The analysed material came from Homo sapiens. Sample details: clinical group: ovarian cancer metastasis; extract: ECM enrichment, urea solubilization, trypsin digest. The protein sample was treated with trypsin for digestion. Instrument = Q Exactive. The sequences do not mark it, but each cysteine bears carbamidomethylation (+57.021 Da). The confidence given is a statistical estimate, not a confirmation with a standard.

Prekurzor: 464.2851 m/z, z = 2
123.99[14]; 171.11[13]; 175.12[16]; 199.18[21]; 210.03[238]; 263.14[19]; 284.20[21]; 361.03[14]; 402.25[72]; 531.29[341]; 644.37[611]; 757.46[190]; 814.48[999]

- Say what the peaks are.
  175.12 is y1 +R; 402.25 is y3 +NL; 531.29 is y4 +E; 644.37 is y5 +L; 757.46 is y6 +L; 814.48 is y7 +G; 171.11 is b2 +LG; 284.20 is b3 +L

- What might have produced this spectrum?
  LGLLENLR
Estimated confidence: almost certain

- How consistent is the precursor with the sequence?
  The calculated m/z is 464.2847, so the error is +0.8 ppm.